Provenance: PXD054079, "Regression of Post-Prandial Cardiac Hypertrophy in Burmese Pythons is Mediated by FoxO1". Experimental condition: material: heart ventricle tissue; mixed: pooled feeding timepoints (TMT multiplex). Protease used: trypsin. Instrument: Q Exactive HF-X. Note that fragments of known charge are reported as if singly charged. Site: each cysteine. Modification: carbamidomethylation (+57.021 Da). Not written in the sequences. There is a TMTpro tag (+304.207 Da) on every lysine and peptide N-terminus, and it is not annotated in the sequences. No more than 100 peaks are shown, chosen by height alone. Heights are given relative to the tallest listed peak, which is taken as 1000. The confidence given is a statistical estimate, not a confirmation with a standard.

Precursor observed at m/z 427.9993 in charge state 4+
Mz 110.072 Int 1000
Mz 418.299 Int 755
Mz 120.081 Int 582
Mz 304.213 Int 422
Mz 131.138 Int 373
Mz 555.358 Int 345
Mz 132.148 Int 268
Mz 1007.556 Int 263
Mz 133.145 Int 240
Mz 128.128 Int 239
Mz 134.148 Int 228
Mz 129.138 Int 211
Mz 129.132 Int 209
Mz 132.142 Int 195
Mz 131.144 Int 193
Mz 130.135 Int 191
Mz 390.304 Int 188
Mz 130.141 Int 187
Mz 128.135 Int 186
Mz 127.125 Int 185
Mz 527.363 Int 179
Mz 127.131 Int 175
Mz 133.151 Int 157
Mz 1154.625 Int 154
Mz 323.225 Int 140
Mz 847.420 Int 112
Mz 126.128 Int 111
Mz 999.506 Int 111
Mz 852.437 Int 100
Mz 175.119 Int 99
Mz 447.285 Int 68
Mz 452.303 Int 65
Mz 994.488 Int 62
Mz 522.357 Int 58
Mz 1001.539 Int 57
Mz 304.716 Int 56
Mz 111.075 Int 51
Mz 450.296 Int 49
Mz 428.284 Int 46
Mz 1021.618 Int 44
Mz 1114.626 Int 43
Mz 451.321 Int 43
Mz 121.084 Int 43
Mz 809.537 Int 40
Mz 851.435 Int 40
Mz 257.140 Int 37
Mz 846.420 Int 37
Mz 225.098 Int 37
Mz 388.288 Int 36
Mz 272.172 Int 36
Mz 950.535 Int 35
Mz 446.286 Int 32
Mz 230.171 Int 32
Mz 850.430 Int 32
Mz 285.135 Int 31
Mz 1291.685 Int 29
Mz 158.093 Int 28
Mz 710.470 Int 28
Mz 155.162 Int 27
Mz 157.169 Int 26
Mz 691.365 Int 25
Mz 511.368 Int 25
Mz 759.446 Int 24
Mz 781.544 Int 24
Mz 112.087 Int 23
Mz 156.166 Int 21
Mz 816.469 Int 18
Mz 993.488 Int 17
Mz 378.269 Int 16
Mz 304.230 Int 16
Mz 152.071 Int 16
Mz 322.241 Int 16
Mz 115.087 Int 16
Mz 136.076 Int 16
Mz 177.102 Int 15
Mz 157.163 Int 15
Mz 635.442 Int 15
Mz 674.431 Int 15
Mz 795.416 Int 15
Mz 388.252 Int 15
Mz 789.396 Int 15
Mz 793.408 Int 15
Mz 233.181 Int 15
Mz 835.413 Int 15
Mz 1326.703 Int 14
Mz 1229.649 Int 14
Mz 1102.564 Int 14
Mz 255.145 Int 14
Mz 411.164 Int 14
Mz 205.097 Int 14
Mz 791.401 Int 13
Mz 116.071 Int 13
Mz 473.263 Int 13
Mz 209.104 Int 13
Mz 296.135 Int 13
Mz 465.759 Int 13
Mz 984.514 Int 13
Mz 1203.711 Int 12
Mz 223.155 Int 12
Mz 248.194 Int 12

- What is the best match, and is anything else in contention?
  LHFGGGGGDKR (confidence 0.99)

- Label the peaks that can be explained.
  110.072 → H immonium
111.075 → H immonium iso1
112.087 → R-NH3 immonium
120.081 → F immonium
121.084 → F immonium iso1
126.128 → reporter ion
127.125 → reporter ion
127.131 → reporter ion
128.128 → reporter ion
128.135 → reporter ion
129.132 → reporter ion
129.138 → reporter ion
130.135 → reporter ion
130.141 → reporter ion
131.138 → reporter ion
131.144 → reporter ion
132.142 → reporter ion
132.148 → reporter ion
133.145 → reporter ion
133.151 → reporter ion
134.148 → reporter ion
158.093 → y1-NH3
175.119 → y1
177.102 → FG-CO internal
205.097 → FG internal
257.140 → HF-CO internal
285.135 → HF internal
304.213 → y2^2
304.716 → y2^2 iso1
390.304 → a1
418.299 → b1
465.759 → b7^2
527.363 → a2
555.358 → b2
674.431 → a3
759.446 → b4
816.469 → b5
950.535 → y7
1007.556 → y8
1102.564 → b9
1154.625 → y9
1291.685 → y10

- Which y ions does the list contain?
  y1, y2, y7, y8, y9 and y10.

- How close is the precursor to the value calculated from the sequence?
  The theoretical m/z is 427.9989, which gives an error of +0.9 ppm.